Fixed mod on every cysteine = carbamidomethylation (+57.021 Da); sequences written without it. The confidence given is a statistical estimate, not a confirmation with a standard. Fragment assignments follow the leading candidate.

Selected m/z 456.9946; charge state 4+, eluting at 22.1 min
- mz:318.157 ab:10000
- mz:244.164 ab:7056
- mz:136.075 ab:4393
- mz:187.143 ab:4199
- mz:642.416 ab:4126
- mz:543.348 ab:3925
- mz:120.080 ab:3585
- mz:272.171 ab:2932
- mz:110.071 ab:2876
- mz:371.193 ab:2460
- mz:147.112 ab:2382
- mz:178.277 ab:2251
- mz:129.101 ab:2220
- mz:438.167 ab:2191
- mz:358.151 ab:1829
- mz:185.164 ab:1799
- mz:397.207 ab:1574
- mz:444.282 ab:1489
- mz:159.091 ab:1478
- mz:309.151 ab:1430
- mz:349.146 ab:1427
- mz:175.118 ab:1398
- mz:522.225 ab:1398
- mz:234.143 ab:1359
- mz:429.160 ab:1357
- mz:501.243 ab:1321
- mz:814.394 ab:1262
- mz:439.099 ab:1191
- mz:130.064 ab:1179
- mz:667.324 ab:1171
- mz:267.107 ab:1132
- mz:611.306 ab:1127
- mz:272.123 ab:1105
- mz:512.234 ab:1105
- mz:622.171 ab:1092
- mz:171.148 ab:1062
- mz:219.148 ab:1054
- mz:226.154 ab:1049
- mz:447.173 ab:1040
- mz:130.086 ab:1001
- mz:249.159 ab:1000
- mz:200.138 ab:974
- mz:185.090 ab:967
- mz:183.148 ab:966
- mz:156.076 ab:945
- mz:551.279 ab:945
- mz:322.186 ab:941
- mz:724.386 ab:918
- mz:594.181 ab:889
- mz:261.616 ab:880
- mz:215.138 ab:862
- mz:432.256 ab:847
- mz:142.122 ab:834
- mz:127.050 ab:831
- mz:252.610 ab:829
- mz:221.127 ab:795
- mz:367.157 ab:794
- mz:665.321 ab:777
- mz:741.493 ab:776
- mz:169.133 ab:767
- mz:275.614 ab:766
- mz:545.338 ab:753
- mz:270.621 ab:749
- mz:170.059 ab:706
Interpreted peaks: 136.075 is Y immonium, 187.143 is a2, 110.071 is H immonium, 147.112 is y1, 129.101 is y1-H2O, 397.207 is y3, 234.143 is y2, 611.306 is y5, 512.234 is y4, 130.086 is y1-NH3, 724.386 is y6, 215.138 is b2
Ranking:
  LTLNTNHGHILVDYSK 0.90
Elemental formula: C81H129N23O25
Calculated monoisotopic mass: 1823.9530 Da
Precursor mass error: -2.0 ppm
Explained intensity: 22%
Cleavages seen: 7 of 15
Protein's organism: Homo sapiens

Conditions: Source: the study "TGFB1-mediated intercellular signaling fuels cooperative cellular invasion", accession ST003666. Source organism: Homo sapiens. The study asks how leader and follower cell subpopulations, isolated from a collectively invading cancer cell population by image-guided selection (SaGA), communicate during cooperative invasion. Conditioned media from the two subpopulations were compared by label-free proteomics to define differences in their secreted proteins. Sample details: material: conditioned medium; strain: follower subpopulation. The protein sample was treated with trypsin for digestion. Tandem mass spectra were obtained on Thermo Orbitrap Fusion Lumos Tribrid by means of HCD fragmentation.